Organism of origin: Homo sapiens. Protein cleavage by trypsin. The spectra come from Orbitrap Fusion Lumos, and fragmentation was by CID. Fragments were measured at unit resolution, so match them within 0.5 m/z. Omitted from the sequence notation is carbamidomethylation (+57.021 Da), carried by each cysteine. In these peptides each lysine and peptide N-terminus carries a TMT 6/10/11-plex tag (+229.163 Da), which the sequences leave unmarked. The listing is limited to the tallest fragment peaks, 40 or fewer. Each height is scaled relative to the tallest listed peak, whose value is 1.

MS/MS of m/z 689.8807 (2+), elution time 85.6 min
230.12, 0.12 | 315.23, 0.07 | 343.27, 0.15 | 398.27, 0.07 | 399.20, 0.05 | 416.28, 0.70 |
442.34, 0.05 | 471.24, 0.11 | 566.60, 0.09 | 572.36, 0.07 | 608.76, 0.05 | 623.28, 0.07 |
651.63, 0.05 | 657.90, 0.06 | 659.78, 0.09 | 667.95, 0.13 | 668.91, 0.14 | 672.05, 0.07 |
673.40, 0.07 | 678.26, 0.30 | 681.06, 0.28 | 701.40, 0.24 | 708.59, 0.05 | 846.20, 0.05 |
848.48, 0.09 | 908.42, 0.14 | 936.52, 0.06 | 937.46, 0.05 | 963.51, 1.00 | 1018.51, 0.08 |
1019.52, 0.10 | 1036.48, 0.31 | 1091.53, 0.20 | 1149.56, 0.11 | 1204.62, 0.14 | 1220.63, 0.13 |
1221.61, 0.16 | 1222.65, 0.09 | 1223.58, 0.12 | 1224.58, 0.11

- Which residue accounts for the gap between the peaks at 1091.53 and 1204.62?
  Subtraction gives 113.09, which matches the residue mass of leucine or isoleucine (L/I) (113.08).

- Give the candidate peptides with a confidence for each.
  IQTEFDQLR (very strong)

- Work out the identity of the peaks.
  y3 416.28
y5 678.26
y7 908.42
y8 1036.48
b1 343.27
b2 471.24
b3 572.36
b4 701.40
b5 848.48
b6 963.51
b7 1091.53
b8 1204.62
y3-H2O 398.27
y8-H2O 1018.51
y8-NH3 1019.52
a1 315.23
a4 673.40
prec-H2O^2 681.06

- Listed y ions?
  y3, y5, y7 and y8.

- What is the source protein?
  E3 ubiquitin-protein ligase TRIM34 (TRIM34, Q9BYJ4), residues 183 to 191.

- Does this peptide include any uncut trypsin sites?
  No site was missed.